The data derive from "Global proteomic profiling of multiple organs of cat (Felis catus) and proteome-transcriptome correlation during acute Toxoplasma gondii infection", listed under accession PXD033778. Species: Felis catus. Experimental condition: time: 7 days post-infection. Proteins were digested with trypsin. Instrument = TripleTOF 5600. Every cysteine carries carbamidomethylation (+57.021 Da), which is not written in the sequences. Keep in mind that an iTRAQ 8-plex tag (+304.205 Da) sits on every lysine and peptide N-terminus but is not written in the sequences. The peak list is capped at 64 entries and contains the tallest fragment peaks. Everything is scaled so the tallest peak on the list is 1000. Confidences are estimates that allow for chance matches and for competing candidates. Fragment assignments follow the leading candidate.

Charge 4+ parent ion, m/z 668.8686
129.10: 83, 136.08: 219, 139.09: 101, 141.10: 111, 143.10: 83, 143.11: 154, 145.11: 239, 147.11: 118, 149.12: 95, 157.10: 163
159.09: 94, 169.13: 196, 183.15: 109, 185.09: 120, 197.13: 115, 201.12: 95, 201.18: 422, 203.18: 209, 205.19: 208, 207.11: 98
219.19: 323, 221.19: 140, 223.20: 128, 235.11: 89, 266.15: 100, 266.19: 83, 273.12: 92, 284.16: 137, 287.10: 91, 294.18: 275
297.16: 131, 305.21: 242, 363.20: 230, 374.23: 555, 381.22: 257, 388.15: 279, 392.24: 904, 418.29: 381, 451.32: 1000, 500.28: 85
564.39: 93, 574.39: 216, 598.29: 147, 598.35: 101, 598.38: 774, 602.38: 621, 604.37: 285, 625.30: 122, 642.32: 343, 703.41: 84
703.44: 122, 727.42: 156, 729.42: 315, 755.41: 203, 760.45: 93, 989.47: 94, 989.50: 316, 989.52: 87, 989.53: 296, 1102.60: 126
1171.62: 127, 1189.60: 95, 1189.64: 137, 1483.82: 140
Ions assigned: [(284.16, "internal PVS"), (287.10, "internal GND"), (305.21, "whole tag"), (388.15, "internal TGND"), (392.24, "b1"), (451.32, "y1"), (574.39, "a3"), (598.38, "y2"), (602.38, "b3"), (729.42, "y3"), (760.45, "b5"), (989.52, "b7"), (1102.60, "b8"), (1171.62, "b9-H2O"), (1189.64, "b9"), (1483.82, "y10")]
First choice: SPITGNDLSPPVSFNLMFK (0.99)
Chemical formula: C108[13C]14H194N28[15N]2O34S; Calculated monoisotopic mass: 2671.4505 Da; Error: -1.9 ppm; Explained intensity: 39%; Cleavages seen: 9 of 18; Neutral mass: 2671.445 Da; Order not fixed by the main ion series: P2-I3, T4-G5, N6-D7, P10-L16